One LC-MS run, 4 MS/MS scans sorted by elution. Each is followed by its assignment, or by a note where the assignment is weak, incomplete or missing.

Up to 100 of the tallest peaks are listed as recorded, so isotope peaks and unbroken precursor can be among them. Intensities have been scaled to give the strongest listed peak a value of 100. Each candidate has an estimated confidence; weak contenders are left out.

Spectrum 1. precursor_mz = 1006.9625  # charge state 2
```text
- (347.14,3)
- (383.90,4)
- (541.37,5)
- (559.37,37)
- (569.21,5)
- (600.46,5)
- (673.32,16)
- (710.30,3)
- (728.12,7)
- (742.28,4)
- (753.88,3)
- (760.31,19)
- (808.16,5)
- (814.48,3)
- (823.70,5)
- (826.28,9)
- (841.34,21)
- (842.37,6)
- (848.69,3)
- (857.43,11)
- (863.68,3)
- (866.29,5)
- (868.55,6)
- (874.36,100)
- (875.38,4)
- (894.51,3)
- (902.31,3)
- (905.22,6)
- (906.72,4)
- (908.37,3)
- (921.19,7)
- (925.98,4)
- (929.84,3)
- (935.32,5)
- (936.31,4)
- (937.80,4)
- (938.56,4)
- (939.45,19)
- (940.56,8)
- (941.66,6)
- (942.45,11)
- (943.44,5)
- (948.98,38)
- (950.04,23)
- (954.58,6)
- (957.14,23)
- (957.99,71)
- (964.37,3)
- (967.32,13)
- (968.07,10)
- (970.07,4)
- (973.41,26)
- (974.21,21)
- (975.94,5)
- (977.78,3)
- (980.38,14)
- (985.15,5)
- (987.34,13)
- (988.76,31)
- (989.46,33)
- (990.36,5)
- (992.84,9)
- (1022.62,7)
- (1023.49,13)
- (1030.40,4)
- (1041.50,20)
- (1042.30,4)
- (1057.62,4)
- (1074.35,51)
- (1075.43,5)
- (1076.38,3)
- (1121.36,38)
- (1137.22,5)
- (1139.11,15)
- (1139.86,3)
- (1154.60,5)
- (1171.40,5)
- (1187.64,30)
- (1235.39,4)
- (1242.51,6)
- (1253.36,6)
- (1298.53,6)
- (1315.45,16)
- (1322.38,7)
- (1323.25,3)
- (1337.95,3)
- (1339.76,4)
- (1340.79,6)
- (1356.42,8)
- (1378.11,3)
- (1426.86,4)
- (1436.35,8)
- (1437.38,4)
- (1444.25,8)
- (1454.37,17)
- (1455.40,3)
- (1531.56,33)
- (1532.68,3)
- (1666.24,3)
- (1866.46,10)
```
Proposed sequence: SNS[Phospho]LSEQLTVNSNPDTVK - 0.80 / S[Phospho]NSLSEQLTVNSNPDTVK - 0.15
Peak annotations, taking the likeliest candidate: [(874.36, "y8"), (957.99, "parent-98^2+"), (1074.35, "y10"), (1121.36, "b10-18"), (559.37, "y5"), (1531.56, "y14"), (1187.64, "y11"), (973.41, "y9"), (841.34, "b8-98"), (1041.50, "b10-98"), (939.45, "b8"), (760.31, "y7"), (1454.37, "b13"), (1315.45, "y12"), (673.32, "y6"), (1023.49, "b9-17"), (857.43, "y16-98^2+ or y8-17"), (942.45, "b9-98"), (826.28, "b7"), (1436.35, "b13-18"), (1356.42, "b13-98"), (940.56, "b8 M+1"), (921.19, "b8-18"), (1322.38, "b12-18"), (728.12, "b7-98"), (1298.53, "y12-17"), (1253.36, "b11"), (1242.51, "b12-98"), (842.37, "b8-98 M+1"), (1075.43, "y10 M+1"), (943.44, "b9-98 M+1"), (569.21, "b5"), (808.16, "b7-18"), (875.38, "y8 M+1"), (1235.39, "b11-18"), (742.28, "y7-18"), (1323.25, "b12-18 M+1"), (1455.40, "b13 M+1"), (1532.68, "y14 M+1"), (347.14, "y3")]

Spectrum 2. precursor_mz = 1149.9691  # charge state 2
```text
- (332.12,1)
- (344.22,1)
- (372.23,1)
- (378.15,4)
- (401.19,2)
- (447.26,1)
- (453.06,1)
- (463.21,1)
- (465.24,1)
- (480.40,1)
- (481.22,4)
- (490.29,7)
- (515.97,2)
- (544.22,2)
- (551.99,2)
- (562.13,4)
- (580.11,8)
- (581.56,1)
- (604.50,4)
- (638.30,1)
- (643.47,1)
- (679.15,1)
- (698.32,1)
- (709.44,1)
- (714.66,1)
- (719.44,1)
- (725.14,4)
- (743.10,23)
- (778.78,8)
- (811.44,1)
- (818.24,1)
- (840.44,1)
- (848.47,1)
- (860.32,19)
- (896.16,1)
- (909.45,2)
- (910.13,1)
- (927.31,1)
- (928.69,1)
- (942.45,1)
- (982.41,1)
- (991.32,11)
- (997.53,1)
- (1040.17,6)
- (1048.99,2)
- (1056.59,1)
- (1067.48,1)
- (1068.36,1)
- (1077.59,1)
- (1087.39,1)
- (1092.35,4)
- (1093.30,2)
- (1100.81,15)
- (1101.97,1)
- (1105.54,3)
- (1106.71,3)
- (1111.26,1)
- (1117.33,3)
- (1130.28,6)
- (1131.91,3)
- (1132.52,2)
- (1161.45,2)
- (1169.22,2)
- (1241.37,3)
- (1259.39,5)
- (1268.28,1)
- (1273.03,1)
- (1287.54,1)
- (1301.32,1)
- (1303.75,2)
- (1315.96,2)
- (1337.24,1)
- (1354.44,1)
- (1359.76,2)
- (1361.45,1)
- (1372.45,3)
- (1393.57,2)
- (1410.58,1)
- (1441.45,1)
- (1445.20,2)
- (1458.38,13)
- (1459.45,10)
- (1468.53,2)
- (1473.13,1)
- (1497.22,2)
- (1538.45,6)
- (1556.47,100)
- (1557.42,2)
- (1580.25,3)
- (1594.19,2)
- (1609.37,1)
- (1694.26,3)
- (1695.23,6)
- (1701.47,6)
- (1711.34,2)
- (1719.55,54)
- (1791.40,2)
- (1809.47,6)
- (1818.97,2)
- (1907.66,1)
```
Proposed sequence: DSDYVYPSLES[Phospho]DEDNPVFK - 0.99
Peak annotations: [(1556.47, "y13"), (1719.55, "y14"), (743.10, "b6"), (860.32, "y14^2+"), (1100.81, "parent-98^2+"), (1458.38, "y13-98"), (991.32, "y16^2+"), (1459.45, "y12"), (580.11, "b5"), (778.78, "y13^2+"), (490.29, "y4"), (1809.47, "b15"), (1130.28, "y9"), (1701.47, "y14-18"), (1538.45, "y13-18"), (1259.39, "y10"), (562.13, "b5-18"), (725.14, "b6-18"), (1092.35, "y18^2+"), (1372.45, "y11"), (1241.37, "y10-18"), (1048.99, "y17^2+"), (1791.40, "b15-18"), (1161.45, "y10-98"), (1557.42, "y13 M+1"), (551.99, "a5"), (1361.45, "y12-98"), (1907.66, "b17-98")]

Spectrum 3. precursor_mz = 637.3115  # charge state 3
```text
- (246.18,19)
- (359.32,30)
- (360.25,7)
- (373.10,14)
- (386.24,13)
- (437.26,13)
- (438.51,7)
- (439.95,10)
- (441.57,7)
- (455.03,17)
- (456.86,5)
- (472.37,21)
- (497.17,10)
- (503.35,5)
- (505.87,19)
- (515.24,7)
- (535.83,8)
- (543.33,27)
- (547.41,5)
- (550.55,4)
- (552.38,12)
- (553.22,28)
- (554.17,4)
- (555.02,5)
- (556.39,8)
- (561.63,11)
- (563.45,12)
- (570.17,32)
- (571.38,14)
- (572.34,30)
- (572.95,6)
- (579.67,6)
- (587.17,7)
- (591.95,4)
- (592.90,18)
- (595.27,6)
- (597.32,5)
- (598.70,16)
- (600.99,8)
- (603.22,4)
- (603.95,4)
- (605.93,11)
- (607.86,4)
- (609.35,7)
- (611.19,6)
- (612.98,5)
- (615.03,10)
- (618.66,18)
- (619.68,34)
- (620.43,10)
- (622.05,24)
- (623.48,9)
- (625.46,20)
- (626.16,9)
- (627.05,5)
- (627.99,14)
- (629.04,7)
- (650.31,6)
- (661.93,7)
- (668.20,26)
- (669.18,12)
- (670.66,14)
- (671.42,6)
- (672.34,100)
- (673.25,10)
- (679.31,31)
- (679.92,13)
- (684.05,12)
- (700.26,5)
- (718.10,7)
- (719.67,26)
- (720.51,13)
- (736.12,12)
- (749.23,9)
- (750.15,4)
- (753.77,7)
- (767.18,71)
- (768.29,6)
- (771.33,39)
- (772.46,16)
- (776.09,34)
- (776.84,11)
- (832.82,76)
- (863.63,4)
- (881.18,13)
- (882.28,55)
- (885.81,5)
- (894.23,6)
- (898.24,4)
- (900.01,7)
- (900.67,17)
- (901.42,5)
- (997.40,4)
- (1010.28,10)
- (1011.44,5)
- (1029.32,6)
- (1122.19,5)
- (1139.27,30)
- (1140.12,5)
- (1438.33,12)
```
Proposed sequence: GS[Phospho]SQLDVNEEVEALIVK - 0.55 / GSS[Phospho]QLDVNEEVEALIVK - 0.45
Peak annotations, taking the likeliest candidate: [(672.34, "y6"), (832.82, "b15^2+"), (767.18, "b7"), (882.28, "b16^2+"), (771.33, "y7"), (619.68, "b11^2+"), (776.09, "b14^2+"), (570.17, "b10^2+ or b6-98"), (679.31, "y12^2+"), (572.34, "y10^2+"), (359.32, "y3"), (1139.27, "b10"), (553.22, "b5"), (543.33, "y5"), (668.20, "b6"), (719.67, "b13^2+"), (622.05, "y11^2+"), (472.37, "y4"), (246.18, "y2"), (505.87, "b9^2+"), (900.67, "y8"), (772.46, "y7 M+1"), (386.24, "y7^2+"), (881.18, "b8"), (669.18, "b6 M+1"), (736.12, "y13^2+"), (563.45, "y10-18^2+"), (1010.28, "b9"), (439.95, "b4"), (673.25, "y6 M+1"), (749.23, "b7-18"), (360.25, "y3 M+1"), (515.24, "y9^2+"), (768.29, "b7 M+1"), (1011.44, "b9 M+1"), (456.86, "b9-98^2+"), (1140.12, "b10 M+1"), (554.17, "b5 M+1")]

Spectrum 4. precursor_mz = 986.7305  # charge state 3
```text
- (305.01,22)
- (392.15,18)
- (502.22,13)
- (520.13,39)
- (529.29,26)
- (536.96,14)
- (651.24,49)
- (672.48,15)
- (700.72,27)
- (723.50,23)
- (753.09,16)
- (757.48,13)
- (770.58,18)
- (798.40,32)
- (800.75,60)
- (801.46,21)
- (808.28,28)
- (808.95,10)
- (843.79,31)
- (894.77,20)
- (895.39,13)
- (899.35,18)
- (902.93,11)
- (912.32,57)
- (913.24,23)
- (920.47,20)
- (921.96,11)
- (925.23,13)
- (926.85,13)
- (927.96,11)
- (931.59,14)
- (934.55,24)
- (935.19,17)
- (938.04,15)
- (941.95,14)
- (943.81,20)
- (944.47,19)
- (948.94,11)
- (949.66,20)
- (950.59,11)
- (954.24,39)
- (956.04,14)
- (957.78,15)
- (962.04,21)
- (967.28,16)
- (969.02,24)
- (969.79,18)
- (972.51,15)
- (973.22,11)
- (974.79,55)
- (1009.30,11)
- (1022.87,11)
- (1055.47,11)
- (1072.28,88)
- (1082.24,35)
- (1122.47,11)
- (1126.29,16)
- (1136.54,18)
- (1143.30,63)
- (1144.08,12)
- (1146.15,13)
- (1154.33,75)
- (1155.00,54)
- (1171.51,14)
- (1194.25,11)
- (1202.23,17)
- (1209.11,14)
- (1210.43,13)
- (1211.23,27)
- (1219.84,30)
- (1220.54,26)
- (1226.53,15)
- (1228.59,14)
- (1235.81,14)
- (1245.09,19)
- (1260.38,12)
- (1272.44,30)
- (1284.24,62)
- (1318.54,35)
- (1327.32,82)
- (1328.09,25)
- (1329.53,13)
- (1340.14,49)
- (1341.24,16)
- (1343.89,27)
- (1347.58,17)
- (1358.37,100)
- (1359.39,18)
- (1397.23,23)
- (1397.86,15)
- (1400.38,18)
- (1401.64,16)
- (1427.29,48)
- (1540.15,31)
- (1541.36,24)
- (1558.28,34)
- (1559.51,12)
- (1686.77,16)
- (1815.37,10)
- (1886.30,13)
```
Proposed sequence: GTGGDS[Phospho]GPEEDYLSLGAEAC[Carbamidomethyl]NFMQSSAK - 0.70 / GT[Phospho]GGDSGPEEDYLSLGAEAC[Carbamidomethyl]NFMQSSAK - 0.30
Peak annotations, taking the likeliest candidate: [(1358.37, "b13"), (1072.28, "y9"), (1327.32, "b25^2+"), (1154.33, "b22^2+"), (1143.30, "y10"), (1284.24, "b24^2+"), (800.75, "y15^2+"), (912.32, "y8"), (974.79, "b20-98^2+"), (651.24, "y6"), (954.24, "parent-98^3+"), (520.13, "y5"), (1082.24, "b11"), (1318.54, "b25-18^2+"), (798.40, "y7"), (843.79, "b17^2+"), (1219.84, "b23^2+"), (1272.44, "y11"), (808.28, "b16^2+"), (700.72, "y13^2+"), (1343.89, "y24^2+"), (723.50, "b14^2+"), (913.24, "y8 M+1"), (305.01, "y3"), (894.77, "b19-98^2+"), (943.81, "b19^2+"), (1400.38, "y26^2+ or y13"), (392.15, "y4"), (899.35, "b18-18^2+"), (1359.39, "b13 M+1"), (967.28, "b10"), (536.96, "b6-18 or y9^2+"), (757.48, "y14^2+"), (1260.38, "b13-98")]

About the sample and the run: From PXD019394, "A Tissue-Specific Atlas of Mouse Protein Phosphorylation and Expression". The analysed material came from Mus musculus. The sample: run type: fraction series; material: testis; extract: phosphopeptides, SCX-IMAC enrichment; fraction: 3. The protease here was trypsin. Instrument: LTQ Orbitrap (fragmentation by CID). Low-resolution MS/MS; allow 0.5 m/z on fragment masses.